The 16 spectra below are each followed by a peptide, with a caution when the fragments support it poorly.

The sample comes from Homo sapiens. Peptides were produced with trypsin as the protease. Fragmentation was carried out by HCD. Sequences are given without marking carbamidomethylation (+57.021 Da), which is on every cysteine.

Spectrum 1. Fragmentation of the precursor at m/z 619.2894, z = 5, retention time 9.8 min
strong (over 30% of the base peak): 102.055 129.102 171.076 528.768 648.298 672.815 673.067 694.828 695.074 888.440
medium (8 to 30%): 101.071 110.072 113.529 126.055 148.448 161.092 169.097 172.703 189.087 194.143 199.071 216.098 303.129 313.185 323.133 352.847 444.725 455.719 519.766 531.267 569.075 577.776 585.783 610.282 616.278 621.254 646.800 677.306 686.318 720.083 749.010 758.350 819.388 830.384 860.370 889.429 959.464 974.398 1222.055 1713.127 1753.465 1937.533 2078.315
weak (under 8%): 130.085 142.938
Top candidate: ESTSSEKVSQSPSKDSEENPATEERPEK [90%]
Calculated mass: 3091.4065 Da | Taxon: Homo sapiens | Residues whose order the peaks leave open: E1-V8, S9-Q10, P12-D15, S16-E18, T22-K28
Fragment annotation:
mz,ion
101.071,imm Q
102.055,a1
129.102,y1-H2O
130.085,y1-NH3
169.097,int. PA
189.087,a2
199.071,b2-H2O
216.098,int. SQ
303.129,int. SQS
313.185,int. PSK
352.847,y9³⁺
444.725,y7²⁺
519.766,y9-H2O²⁺
528.768,y9²⁺
585.783,y10²⁺
648.298,y17³⁺
677.306,y18³⁺
749.010,y20³⁺
758.350,y13²⁺
830.384,b8-H2O
888.440,y7
959.464,y8

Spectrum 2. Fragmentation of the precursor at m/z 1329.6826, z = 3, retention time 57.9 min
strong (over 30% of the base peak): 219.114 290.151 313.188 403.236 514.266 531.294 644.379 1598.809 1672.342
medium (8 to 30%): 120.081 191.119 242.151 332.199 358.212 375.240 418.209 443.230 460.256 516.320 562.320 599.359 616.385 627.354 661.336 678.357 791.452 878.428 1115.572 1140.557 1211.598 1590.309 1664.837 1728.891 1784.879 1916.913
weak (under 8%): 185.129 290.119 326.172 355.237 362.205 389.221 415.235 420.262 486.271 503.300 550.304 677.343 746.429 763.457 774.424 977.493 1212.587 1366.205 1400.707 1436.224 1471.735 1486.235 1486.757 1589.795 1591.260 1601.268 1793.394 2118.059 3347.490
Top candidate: AFALQIFPEVAAQEEILSISKDDFIAYVSNDSLNTK [99%]
Calculated mass: 3986.0201 Da | Taxon: Homo sapiens | Residues whose order the peaks leave open: A1-F2, P8-V10, A12-I16, L17-I19, S20-D23, F24-I25, S32-L33, N34-K36
Fragment annotation:
mz,ion
120.081,imm F
185.129,int. AL
191.119,a2
219.114,b2
242.151,int. LQ
290.151,b3
313.188,int. ALQ
326.172,int. PEV
332.199,int. FAL
355.237,int. LQI
358.212,int. IFP
362.205,y3
375.240,a4
389.221,int. QIF
403.236,b4
460.256,int. FALQ
486.271,int. QIFP
503.300,a5
514.266,b5-NH3
531.294,b5
562.320,y5
616.385,a6
627.354,b6-NH3
644.379,b6
677.343,y6
763.457,a7
774.424,b7-NH3
791.452,b7
878.428,y8
977.493,y9
1115.572,y20²⁺
1140.557,y10
1211.598,y11
1400.707,y25²⁺
1436.224,y26²⁺
1471.735,y13
1590.309,b29-NH3²⁺
1598.809,b29²⁺
1672.342,y30²⁺
1728.891,y31²⁺
1916.913,y17

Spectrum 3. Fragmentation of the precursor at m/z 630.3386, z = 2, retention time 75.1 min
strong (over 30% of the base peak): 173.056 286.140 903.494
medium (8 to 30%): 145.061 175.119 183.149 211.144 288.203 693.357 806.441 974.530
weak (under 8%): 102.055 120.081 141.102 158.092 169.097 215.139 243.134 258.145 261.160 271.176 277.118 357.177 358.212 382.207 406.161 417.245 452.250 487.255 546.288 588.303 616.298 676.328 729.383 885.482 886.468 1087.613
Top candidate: [Carbamyl]-ELAPLFEELR [99%]
Calculated mass: 1258.6558 Da | Taxon: Homo sapiens | Residues whose order the peaks leave open: none
Fragment annotation:
mz,ion
102.055,imm E
120.081,imm F
141.102,int. AP-CO
145.061,a1
158.092,y1-NH3
169.097,int. AP
173.056,b1
175.119,y1
183.149,int. PL-CO
211.144,int. PL
215.139,int. EL-CO
243.134,int. EL
258.145,a2
261.160,int. LF
271.176,y2-NH3
277.118,int. FE
286.140,b2
288.203,y2
357.177,b3
358.212,int. PLF
406.161,int. FEE
417.245,y3
452.250,y7²⁺
487.255,int. PLFE
546.288,y4
616.298,int. PLFEE
676.328,y5-NH3
693.357,y5
729.383,int. PLFEEL
806.441,y6
885.482,y7-H2O
886.468,y7-NH3
903.494,y7
974.530,y8
1087.613,y9

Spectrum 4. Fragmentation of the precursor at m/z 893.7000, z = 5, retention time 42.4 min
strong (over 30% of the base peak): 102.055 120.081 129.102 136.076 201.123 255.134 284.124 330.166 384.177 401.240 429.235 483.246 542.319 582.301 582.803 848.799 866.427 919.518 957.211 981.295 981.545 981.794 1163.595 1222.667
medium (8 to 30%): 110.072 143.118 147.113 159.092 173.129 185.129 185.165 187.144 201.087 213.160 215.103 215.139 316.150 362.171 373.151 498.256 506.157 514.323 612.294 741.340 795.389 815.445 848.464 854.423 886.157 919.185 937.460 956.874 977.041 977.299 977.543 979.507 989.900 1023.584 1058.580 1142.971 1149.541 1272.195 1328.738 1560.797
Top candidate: ITDVIPSEAINELTVLVLVNTIYFKGLWKSKFSPENTRK with an M+1 precursor [85%]; ITDVIPSEAIN[Deamidated]ELTVLVLVNTIYFKGLWKSKFSPENTRK [5%]
A deamidated peptide is hard to tell from a heavier isotope of the unmodified one.
Calculated mass: 4462.4516 Da | Taxon: Homo sapiens | Residues whose order the peaks leave open: I1-T2, P6-L13, N20-I22, F24-R38
Fragment annotation under the best match:
mz,ion
102.055,imm E
120.081,imm F
129.102,y1-H2O
136.076,imm Y
147.113,y1
159.092,imm W
187.144,a2
215.139,b2
316.150,int. TDV
330.166,b3
401.240,a4
429.235,b4
498.256,int. PSEAI
514.323,a5
542.319,b5
815.445,y20³⁺
848.464,y21³⁺
848.799,y21³⁺ 13C
886.157,y22³⁺
919.185,y23³⁺
919.518,y23³⁺ 13C
956.874,y24³⁺
957.211,y24³⁺ 13C
977.041,y16²⁺
977.543,y16²⁺ 13C
989.900,y25³⁺
1023.584,y26³⁺
1058.580,y17²⁺
1222.667,y20²⁺
1272.195,y21²⁺
1328.738,y22²⁺

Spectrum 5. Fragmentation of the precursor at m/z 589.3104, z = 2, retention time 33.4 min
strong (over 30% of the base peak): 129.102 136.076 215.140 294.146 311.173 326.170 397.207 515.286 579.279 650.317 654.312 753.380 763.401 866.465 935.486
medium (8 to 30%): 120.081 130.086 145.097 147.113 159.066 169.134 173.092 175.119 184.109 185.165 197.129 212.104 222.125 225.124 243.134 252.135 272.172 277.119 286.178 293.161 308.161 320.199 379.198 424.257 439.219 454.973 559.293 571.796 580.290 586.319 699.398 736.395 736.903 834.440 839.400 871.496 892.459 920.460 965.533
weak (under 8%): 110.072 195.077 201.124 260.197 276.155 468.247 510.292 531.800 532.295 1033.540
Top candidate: NPVLVSQYEK with an M+1 precursor [90%]
Calculated mass: 1175.6186 Da | Taxon: Homo sapiens | Residues whose order the peaks leave open: S6-Q7
Fragment annotation:
mz,ion
129.102,y1-H2O
130.086,y1-NH3
136.076,imm Y
147.113,y1
184.109,a2
195.077,b2-NH3
212.104,b2
276.155,y2
293.161,b3-H2O
294.146,b3-NH3
311.173,b3
424.257,b4
439.219,y3
531.800,y9²⁺
654.312,y5
753.380,y6
866.465,y7
965.533,y8
Likely interfering peptide: EITALAPSTM[Oxidation]K (2+), giving b2 243.134, y5 579.279, y6 650.317, y7 763.401, y8 834.440, y9 935.486

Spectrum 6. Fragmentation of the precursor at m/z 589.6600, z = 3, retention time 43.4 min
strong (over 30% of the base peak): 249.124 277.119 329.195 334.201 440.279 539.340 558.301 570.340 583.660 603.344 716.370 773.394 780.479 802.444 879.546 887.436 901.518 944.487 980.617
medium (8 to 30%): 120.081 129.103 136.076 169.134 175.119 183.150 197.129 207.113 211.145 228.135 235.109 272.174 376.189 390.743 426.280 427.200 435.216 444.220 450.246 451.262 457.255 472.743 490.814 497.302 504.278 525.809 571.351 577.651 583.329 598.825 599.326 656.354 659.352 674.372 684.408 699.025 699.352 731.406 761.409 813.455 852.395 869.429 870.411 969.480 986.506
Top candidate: [Acetyl]-TKWIPLVNGGTTQGPR [98%]
Calculated mass: 1765.9475 Da | Taxon: Homo sapiens | Residues whose order the peaks leave open: T1-I4, P5-L6
Fragment annotation:
mz,ion
175.119,y1
272.174,y2
329.195,y3
435.216,y9-H2O²⁺
444.220,y9²⁺
457.255,y4
558.301,y5
583.660,precursor-H2O³⁺
598.825,y12²⁺
599.326,y12²⁺ 13C
659.352,y6
716.370,y7
773.394,y8
869.429,y9-H2O
870.411,y9-NH3
887.436,y9
969.480,y10-NH3
986.506,y10

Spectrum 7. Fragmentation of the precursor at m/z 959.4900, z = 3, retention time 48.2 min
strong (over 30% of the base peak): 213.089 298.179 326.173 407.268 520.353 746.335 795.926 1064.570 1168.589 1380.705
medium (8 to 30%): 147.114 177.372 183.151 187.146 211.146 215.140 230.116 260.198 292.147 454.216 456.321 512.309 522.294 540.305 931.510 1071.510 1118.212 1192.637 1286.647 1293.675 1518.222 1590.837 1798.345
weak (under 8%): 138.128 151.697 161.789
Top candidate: TLPDIPSSGSTTQPLSTQDNSEVLFLK with an M+1 precursor [60%]; TLPDIPSSGSTTQ[Deamidated]PLSTQDNSEVLFLK [30%]
A deamidated peptide is hard to tell from a heavier isotope of the unmodified one.
Taxon: Homo sapiens
Fragment annotation under the best match:
mz,ion
147.114,y1
183.151,int. LP-CO
187.146,a2
211.146,int. LP
213.089,int. PD
215.140,b2
230.116,int. TQ
260.198,y2
298.179,int. IPS
326.173,int. LPD
407.268,y3
512.309,a5
520.353,y4
522.294,b5-H2O
540.305,b5
795.926,y14²⁺
1064.570,y9
1168.589,y22²⁺
1192.637,y10
1293.675,y11
1380.705,y12
1590.837,y14

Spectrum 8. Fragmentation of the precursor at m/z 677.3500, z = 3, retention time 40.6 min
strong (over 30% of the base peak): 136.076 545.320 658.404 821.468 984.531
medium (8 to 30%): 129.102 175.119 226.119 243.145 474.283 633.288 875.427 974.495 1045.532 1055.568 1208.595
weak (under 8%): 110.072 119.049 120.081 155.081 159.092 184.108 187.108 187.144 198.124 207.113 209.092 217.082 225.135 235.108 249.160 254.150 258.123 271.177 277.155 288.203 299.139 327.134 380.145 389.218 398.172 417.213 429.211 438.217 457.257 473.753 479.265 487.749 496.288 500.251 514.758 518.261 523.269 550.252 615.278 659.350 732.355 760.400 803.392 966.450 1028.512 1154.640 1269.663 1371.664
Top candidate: NKPGVYTDVAYYLAWIR with an M+1 precursor [90%]
Calculated mass: 2028.0469 Da | Taxon: Homo sapiens | Residues whose order the peaks leave open: N1-K2, P3-V5
Fragment annotation:
mz,ion
136.076,imm Y
155.081,int. PG
159.092,imm W
175.119,y1
207.113,int. AY-CO
217.082,int. TD
225.135,b2-H2O
226.119,b2-NH3
235.108,int. AY
243.145,b2
249.160,int. YL-CO
254.150,int. PGV
258.123,int. AW
271.177,y2-NH3
277.155,int. YL
288.203,y2
299.139,int. YY-CO
327.134,int. YY
380.145,int. YTD
398.172,int. AYY
417.213,int. PGVY
429.211,b8-H2O²⁺
438.217,b8²⁺
457.257,y3-NH3
474.283,y3
479.265,b5-NH3
487.749,b9²⁺
496.288,b5
514.758,b10-NH3²⁺
518.261,int. PGVYT
523.269,b10²⁺
545.320,y4
633.288,int. PGVYTD
658.404,y5
659.350,b6
760.400,b7
821.468,y6
875.427,b8
974.495,b9
984.531,y7
1028.512,b10-NH3
1045.532,b10
1055.568,y8
1154.640,y9
1208.595,b11
1269.663,y10
1371.664,b12

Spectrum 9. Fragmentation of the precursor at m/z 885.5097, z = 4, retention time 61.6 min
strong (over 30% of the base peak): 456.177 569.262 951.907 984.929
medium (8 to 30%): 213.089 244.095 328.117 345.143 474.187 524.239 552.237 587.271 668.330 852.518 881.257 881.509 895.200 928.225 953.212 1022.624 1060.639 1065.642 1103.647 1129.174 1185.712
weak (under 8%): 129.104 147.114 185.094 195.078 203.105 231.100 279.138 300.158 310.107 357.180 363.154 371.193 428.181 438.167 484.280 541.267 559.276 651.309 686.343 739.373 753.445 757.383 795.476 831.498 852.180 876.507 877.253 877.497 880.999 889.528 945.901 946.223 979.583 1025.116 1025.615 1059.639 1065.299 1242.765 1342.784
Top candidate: ETDQLVAVEALIHASTKLSRATFIITNGVSLLK [90%]
Calculated mass: 3537.9770 Da | Taxon: Homo sapiens | Residues whose order the peaks leave open: E1-T2, A10-L11, S15-I25, T26-L32
Fragment annotation:
mz,ion
129.104,y1-H2O
147.114,y1
203.105,a2
213.089,b2-H2O
231.100,b2
244.095,int. DQ
300.158,int. AVE
328.117,b3-H2O
345.143,int. TDQ
357.180,int. DQL
456.177,b4-H2O
474.187,b4
559.276,a5
569.262,b5-H2O
587.271,b5
668.330,b6-H2O
686.343,b6
739.373,b7-H2O
757.383,b7
831.498,y8
852.180,y24³⁺
852.518,y24³⁺ 13C
880.999,precursor-H2O⁴⁺
881.257,precursor-NH3⁴⁺
881.509,precursor-NH3⁴⁺ 13C
895.200,y25³⁺
928.225,y26³⁺
951.907,y27³⁺
984.929,y28³⁺
1022.624,y29³⁺
1025.116,y19²⁺
1025.615,y19²⁺ 13C
1060.639,y20²⁺
1065.299,y30³⁺
1065.642,y30³⁺ 13C
1103.647,y31³⁺
1129.174,y21²⁺
1185.712,y22²⁺

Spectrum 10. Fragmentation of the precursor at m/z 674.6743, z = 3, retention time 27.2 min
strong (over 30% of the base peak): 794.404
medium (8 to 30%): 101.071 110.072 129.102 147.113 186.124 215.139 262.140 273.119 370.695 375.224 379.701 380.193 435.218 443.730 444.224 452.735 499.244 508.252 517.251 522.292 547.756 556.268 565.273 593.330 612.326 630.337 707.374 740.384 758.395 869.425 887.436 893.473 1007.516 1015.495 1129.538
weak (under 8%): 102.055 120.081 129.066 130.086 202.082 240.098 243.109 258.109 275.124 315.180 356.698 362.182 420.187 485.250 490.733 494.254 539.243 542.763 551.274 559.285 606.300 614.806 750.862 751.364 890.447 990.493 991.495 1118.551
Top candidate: ELHHLQEQNVSNAFLDK [99%]
Calculated mass: 2020.9967 Da | Taxon: Homo sapiens | Residues whose order the peaks leave open: E1-L2
Fragment annotation:
mz,ion
101.071,imm Q
102.055,a1
110.072,imm H
120.081,imm F
129.102,y1-H2O
130.086,y1-NH3
147.113,y1
202.082,int. SN
215.139,a2
240.098,int. QE-H2O
243.109,int. QN
258.109,int. QE
262.140,y2
273.119,int. SNA
275.124,int. HH
362.182,b3-H2O
370.695,b6-H2O²⁺
375.224,y3
379.701,b6²⁺
380.193,b3
420.187,int. SNAF
435.218,b7-H2O²⁺
444.224,b7²⁺
499.244,b4-H2O
508.252,b8²⁺
517.251,b4
522.292,y4
556.268,b9-H2O²⁺
559.285,y10-H2O²⁺
565.273,b9²⁺
593.330,y5
606.300,b10-NH3²⁺
612.326,b5-H2O
614.806,b10²⁺
630.337,b5
707.374,y6
740.384,b6-H2O
750.862,b13²⁺
751.364,b13²⁺ 13C
758.395,b6
794.404,y7
869.425,b7-H2O
887.436,b7
890.447,y15²⁺
893.473,y8
990.493,y9-NH3
991.495,y9-NH3 13C
1007.516,y9
1015.495,b8
1118.551,y10-NH3
1129.538,b9

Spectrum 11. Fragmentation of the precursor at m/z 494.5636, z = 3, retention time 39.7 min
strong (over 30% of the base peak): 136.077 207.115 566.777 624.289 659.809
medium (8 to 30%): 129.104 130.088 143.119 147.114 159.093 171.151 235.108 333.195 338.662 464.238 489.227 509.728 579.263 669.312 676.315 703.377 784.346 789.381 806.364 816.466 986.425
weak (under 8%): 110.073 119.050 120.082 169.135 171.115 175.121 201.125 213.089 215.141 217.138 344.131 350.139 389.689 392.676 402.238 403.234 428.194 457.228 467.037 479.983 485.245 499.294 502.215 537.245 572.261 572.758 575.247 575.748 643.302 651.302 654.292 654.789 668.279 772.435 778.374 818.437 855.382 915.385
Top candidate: YADYRHPDMWK [99%]
Calculated mass: 1480.6558 Da | Taxon: Homo sapiens | Residues whose order the peaks leave open: none
Fragment annotation:
mz,ion
110.073,imm H
129.104,y1-H2O
130.088,y1-NH3
136.077,imm Y
147.114,y1
159.093,imm W
207.115,a2
213.089,int. PD
235.108,b2
333.195,y2
338.662,y5²⁺
344.131,int. PDM
350.139,b3
464.238,y3
485.245,y7²⁺
509.728,b8²⁺
566.777,y8²⁺
572.261,int. DYRH
575.247,b9²⁺
575.748,b9²⁺ 13C
579.263,y4
624.289,y9²⁺
651.302,y10-NH3²⁺
659.809,y10²⁺
668.279,b10²⁺
669.312,b5
676.315,y5
778.374,a6
806.364,b6

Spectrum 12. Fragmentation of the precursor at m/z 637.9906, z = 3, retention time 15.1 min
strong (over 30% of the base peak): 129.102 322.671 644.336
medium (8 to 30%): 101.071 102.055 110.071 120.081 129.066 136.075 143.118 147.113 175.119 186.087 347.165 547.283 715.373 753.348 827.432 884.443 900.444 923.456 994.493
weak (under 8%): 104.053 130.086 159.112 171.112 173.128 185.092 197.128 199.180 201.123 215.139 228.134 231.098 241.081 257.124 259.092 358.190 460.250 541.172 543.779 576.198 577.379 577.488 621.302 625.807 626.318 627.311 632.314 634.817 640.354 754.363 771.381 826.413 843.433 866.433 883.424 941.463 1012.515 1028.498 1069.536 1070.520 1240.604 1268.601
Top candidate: EELNRELGAGQAPSLGDR [99%]
Calculated mass: 1910.9446 Da | Taxon: Homo sapiens | Residues whose order the peaks leave open: L3-L7, G16-D17
Fragment annotation:
mz,ion
101.071,imm Q
102.055,a1
129.066,int. GA
143.118,int. LG-CO
171.112,int. LG
173.128,int. SL-CO
175.119,y1
185.092,int. PS
186.087,int. GQ
201.123,int. SL
228.134,int. LN
231.098,a2
241.081,b2-H2O
257.124,int. AGQ
259.092,b2
322.671,y6²⁺
347.165,y3
358.190,y7²⁺
460.250,y4
547.283,y5
625.807,b12-H2O²⁺
626.318,y6-H2O
627.311,y6-NH3
632.314,precursor-NH3³⁺
634.817,b12²⁺
644.336,y6
715.373,y7
753.348,b6-H2O
826.413,y8-NH3
827.432,y16²⁺
843.433,y8
866.433,b7-H2O
883.424,y9-NH3
884.443,b7
900.444,y9
923.456,b8-H2O
941.463,b8
994.493,b9-H2O
1012.515,b9
1028.498,y11
1069.536,b10
1268.601,b12

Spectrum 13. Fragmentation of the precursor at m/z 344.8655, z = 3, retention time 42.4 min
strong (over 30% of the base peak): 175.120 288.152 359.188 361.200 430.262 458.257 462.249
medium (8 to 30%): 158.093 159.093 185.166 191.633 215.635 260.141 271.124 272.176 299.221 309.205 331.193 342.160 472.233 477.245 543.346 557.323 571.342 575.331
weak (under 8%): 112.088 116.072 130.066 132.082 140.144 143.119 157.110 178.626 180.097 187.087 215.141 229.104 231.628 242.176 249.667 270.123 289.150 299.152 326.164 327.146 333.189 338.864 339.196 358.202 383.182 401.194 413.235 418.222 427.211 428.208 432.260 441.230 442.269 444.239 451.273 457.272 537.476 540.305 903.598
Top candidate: MRAVLTWR [99%]
Calculated mass: 1031.5699 Da | Taxon: Homo sapiens | Residues whose order the peaks leave open: none
Fragment annotation:
mz,ion
112.088,imm R-NH3
157.110,y1-H2O
158.093,y1-NH3
159.093,imm W
175.120,y1
180.097,b3²⁺
215.141,int. LT
231.628,y3²⁺
271.124,b2-NH3
288.152,b2
331.193,a3
338.864,precursor-H2O³⁺
342.160,b3-NH3
359.188,b3
361.200,y2
430.262,a4
441.230,b4-NH3
442.269,y7-H2O²⁺
444.239,y3-H2O
451.273,y7²⁺
458.257,b4
462.249,y3
543.346,a5
557.323,y4-H2O
571.342,b5
575.331,y4

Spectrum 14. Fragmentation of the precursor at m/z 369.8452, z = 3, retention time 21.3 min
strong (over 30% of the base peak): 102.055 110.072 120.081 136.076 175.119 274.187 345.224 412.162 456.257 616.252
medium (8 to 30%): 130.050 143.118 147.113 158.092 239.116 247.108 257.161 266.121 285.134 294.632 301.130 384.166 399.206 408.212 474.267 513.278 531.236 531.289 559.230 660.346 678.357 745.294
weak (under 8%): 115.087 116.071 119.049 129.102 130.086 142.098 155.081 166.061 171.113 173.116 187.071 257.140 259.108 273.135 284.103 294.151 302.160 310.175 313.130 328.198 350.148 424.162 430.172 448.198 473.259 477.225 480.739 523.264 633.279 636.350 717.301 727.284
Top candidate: EYHFGQ[Deamidated]AVR [99%]
Calculated mass: 1106.5145 Da | Taxon: Homo sapiens | Residues whose order the peaks leave open: E1-Y2
Fragment annotation:
mz,ion
102.055,a1
110.072,imm H
120.081,imm F
136.076,imm Y
143.118,int. AV-CO
158.092,y1-NH3
171.113,int. AV
173.116,y3²⁺
175.119,y1
187.071,int. GQ[Deamidated]
257.140,int. HF-CO
257.161,y2-NH3
273.135,int. YH-CO
274.187,y2
285.134,int. HF
301.130,int. YH
328.198,y3-NH3
345.224,y3
408.212,y7²⁺
412.162,b3-H2O
430.172,b3
448.198,int. YHF
456.257,y4-H2O
474.267,y4
531.289,y5
559.230,b4-H2O
616.252,b5-H2O
678.357,y6
745.294,b6-H2O

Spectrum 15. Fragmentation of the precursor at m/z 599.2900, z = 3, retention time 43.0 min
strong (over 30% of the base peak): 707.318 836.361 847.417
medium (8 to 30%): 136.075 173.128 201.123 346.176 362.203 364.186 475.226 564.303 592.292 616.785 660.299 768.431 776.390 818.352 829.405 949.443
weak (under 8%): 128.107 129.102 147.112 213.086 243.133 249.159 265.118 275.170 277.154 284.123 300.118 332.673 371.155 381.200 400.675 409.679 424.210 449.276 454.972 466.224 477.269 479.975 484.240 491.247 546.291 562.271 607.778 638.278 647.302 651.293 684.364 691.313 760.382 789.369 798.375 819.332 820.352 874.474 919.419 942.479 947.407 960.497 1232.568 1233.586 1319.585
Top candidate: VTYLSPDAIEDTESQK [99%]
Calculated mass: 1794.8523 Da | Taxon: Homo sapiens | Residues whose order the peaks leave open: V1-T2, P6-A8
Fragment annotation:
mz,ion
129.102,y1-H2O
136.075,imm Y
147.112,y1
173.128,a2
201.123,b2
213.086,int. PD
243.133,int. IE
249.159,int. YL-CO
265.118,int. TY
275.170,y2
277.154,int. YL
284.123,int. PDA
300.118,int. SPD
346.176,b3-H2O
362.203,y3
364.186,b3
371.155,int. SPDA
409.679,y7-H2O²⁺
449.276,a4
466.224,y8-H2O²⁺
475.226,y8²⁺
477.269,b4
491.247,y4
546.291,b5-H2O
564.303,b5
592.292,y5
607.778,y11-H2O²⁺
616.785,y11²⁺
651.293,y12-H2O²⁺
660.299,y12²⁺
707.318,y6
789.369,y14-H2O²⁺
798.375,y14²⁺
818.352,y7-H2O
819.332,y7-NH3
829.405,b8-H2O
836.361,y7
847.417,b8
949.443,y8
960.497,b9
1232.568,y11
1319.585,y12

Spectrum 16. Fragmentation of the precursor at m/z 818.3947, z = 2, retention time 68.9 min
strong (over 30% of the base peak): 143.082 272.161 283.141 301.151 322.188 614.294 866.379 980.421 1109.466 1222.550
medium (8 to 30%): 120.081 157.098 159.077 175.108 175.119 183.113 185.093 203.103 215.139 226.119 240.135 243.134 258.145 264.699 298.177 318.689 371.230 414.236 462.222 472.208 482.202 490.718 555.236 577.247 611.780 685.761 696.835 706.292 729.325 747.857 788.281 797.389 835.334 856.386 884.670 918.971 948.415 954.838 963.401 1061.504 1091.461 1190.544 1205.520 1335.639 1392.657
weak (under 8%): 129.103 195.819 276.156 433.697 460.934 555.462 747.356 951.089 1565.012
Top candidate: [Carbamyl]-VTGLIENHDYEFR [99%]
Calculated mass: 1634.7689 Da | Taxon: Homo sapiens | Residues whose order the peaks leave open: Y10-E11
Fragment annotation:
mz,ion
120.081,imm F
143.082,b1
159.077,int. TG
175.119,y1
215.139,int. IE-CO
226.119,b2-H2O
243.134,int. IE
272.161,int. TGL
283.141,b3-H2O
301.151,b3
322.188,y2
414.236,b4
433.697,y6²⁺
482.202,y7-NH3²⁺
490.718,y7²⁺
555.236,y8²⁺
611.780,y9²⁺
614.294,y4
696.835,y11²⁺
729.325,y5
747.356,y12²⁺
866.379,y6
963.401,y7-NH3
980.421,y7
1091.461,y8-H2O
1109.466,y8
1205.520,y9-NH3
1222.550,y9
1335.639,y10
1392.657,y11